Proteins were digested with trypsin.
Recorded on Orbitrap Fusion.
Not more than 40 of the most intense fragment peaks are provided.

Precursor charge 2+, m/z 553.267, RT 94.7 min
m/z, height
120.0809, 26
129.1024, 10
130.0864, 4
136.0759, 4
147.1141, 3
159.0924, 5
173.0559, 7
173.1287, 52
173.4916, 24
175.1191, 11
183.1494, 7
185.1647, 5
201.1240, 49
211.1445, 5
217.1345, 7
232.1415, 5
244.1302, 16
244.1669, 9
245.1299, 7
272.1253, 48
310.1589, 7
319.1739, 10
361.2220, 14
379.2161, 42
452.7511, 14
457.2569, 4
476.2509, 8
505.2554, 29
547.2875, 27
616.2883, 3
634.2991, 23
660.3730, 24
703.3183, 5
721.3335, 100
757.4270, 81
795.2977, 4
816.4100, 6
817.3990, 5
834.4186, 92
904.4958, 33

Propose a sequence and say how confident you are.
DGVLSEWSGR (confident)

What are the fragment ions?
- 721.33: y6
- 834.42: y7
- 272.13: b3
- 505.26: y4
- 634.30: y5
- 244.13: a3
- 175.12: y1
- 319.17: y3
- 173.06: b2
- 816.41: y7-H2O
- 232.14: y2
- 159.09: immonium W
- 817.40: y7-NH3
- 703.32: y6-H2O
- 616.29: y5-H2O
Probable second peptide in the scan: TVFPLADVSR (2+), giving b2 201.12, y3 361.22, y4 476.25, y5 547.29, y6 660.37, y7 757.43, y8 904.50